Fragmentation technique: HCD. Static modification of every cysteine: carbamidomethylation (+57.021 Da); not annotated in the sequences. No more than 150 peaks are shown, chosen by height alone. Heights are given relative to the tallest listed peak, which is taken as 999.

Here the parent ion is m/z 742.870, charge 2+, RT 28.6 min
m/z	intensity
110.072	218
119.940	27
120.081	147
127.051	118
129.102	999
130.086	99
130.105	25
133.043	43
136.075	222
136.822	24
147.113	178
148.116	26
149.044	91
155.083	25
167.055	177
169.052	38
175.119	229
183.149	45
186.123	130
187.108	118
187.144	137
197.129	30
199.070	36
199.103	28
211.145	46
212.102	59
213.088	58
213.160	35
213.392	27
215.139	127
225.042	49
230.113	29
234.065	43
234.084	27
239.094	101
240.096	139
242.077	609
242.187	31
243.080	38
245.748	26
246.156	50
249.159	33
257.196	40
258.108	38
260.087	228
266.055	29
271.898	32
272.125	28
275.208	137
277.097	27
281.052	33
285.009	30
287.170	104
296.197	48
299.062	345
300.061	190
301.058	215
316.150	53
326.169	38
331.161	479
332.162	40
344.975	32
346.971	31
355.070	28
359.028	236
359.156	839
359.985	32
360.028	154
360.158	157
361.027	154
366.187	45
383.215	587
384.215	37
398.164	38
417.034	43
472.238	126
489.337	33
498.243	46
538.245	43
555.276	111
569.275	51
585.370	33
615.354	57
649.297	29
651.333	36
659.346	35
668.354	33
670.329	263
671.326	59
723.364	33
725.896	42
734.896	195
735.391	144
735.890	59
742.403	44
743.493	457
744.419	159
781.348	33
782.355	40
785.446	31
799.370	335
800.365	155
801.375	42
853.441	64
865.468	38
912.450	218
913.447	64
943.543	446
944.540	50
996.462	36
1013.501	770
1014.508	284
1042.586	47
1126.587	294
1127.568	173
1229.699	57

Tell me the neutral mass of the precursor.
M = (m/z − 1.00728) × 2 = 1483.725 Da.

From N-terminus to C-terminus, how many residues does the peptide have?
13 residues long.

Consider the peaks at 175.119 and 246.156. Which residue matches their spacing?
A residue mass of 71.037, that of alanine (A), matches the observed gap of 71.037.

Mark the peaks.
imm. H (110.072), y1 (175.119), int(IT-CO) (187.144), int(IT-H2O) (197.129), int(VI) (213.160), int(IT) (215.139), b2-H2O (242.077), b2-H2O isotope (243.080), y2 (246.156), b2 (260.087), a3 (331.161), a3 isotope (332.162), b3 (359.156), b3 isotope (360.158), y3-NH3 (366.187), y3 (383.215), y3 isotope (384.215), b4 (472.238), y4 (498.243), b5-H2O (555.276), y5 (569.275), b6-H2O (668.354), y6 (670.329), y6 isotope (671.326), y7 (799.370), y8 (912.450), y8 isotope (913.447), y9 (1013.501), y9 isotope (1014.508), y10 (1126.587)

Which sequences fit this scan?
[Carbamyl]-TDVITIETADHAR
Reliability: 0.99

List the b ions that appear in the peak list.
b2, b3 and b4.

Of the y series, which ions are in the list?
y1, y2, y3, y4, y5, y6, y7, y8, y9 and y10.